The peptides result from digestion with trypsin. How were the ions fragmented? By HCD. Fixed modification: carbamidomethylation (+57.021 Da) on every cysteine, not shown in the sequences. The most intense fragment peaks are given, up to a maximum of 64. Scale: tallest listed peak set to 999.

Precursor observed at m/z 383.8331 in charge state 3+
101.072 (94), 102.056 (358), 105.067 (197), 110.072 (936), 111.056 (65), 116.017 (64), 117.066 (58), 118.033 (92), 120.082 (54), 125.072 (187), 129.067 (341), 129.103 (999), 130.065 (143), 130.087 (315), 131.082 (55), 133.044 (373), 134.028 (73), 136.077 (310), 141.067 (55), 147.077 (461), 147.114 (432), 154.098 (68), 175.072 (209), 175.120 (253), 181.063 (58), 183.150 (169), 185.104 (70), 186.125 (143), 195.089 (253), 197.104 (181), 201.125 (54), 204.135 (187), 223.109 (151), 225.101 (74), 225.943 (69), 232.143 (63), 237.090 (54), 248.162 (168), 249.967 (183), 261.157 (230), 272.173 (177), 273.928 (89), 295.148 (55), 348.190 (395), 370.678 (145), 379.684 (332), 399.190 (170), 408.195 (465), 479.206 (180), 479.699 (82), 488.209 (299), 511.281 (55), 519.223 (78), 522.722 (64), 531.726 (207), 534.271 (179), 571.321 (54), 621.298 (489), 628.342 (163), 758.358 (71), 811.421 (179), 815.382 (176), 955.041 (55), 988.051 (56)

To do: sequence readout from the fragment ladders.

The 3+ precursor ion, m/z 383.8331, has neutral mass 1148.477 Da.

y ladder, read from the C-terminal end, beginning with water plus a proton (19.018):
y1 147.114: +128.096 = K
y2 204.135: +57.021 = G
y3 261.157: +57.022 = G
y4 348.190: +87.033 = S
y5 534.271: +186.081 = W
y6 621.298: +87.027 = S
y7 758.358: +137.060 = H
y8 815.382: +57.024 = G
Interval from the last y ion to the full peptide (MH+): 334.10 = a gap of unknown composition

Combined: {334.10}GHSWSGGK. These steps give only the mass of each gap.

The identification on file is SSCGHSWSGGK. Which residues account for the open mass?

SSC(cam) accounts for the 334.10 gap (calc. 334.095).
The whole peptide comes to 1148.467 Da, against 1148.477 measured.

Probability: 99%
Matched peaks:
- 147.11: y1
- 204.14: y2
- 261.16: y3
- 131.08: y3^2+
- 348.19: y4
- 534.27: y5
- 621.30: y6
- 758.36: y7
- 379.68: y7^2+
- 815.38: y8
- 408.20: y8^2+
- 488.21: y9^2+
- 531.73: y10^2+
- 175.07: b2
- 129.10: y1-H2O
- 130.09: y1-NH3
- 186.13: y2-H2O
- 370.68: y7-H2O^2+
- 399.19: y8-H2O^2+
- 479.21: y9-H2O^2+
- 479.70: y9-NH3^2+
- 522.72: y10-H2O^2+
- 147.08: a2
- 195.09: GH internal
- 197.10: HS-CO internal
- 225.10: HS internal
- 110.07: imm H
- 133.04: imm C(cam)